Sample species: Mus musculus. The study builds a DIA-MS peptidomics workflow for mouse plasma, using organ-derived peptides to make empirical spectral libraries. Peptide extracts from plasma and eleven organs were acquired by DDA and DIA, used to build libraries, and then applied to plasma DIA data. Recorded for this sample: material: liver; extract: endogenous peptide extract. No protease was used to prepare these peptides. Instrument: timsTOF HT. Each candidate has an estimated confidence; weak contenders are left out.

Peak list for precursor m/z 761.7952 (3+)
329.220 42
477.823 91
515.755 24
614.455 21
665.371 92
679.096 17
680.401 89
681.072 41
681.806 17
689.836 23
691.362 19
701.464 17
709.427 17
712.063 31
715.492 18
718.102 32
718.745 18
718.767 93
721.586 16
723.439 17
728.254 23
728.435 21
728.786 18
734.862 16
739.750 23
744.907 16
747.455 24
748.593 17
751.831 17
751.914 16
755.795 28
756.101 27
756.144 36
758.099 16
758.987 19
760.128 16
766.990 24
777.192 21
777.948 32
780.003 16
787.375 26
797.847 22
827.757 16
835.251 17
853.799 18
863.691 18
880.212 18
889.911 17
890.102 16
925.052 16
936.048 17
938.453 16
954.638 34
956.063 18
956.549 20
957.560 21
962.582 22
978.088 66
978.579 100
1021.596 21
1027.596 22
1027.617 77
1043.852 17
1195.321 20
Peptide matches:
1. TKVSSLIERISDPKDLKKLL (prob. 90%)
Mods: none
Molecular formula: C102H183N27O31
Intensity explained: 27%
Bond coverage: 5 of 19
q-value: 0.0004
Protein match: Protein disulfide-isomerase A5 (Pdia5, Q921X9)
Residues: 22-41
Taxon: Mus musculus
Observed mass: 2282.364 Da
Order not fixed by the main ion series: T1-K2, S4-D12, P13-K14, L16-L20
Peak annotations:
b3	329.220
y8²⁺	477.823
y5	614.455
b12²⁺	665.371
prec-H2O³⁺	755.795
b14²⁺	777.948
y8	954.638
y17²⁺	978.088
y18²⁺	1027.617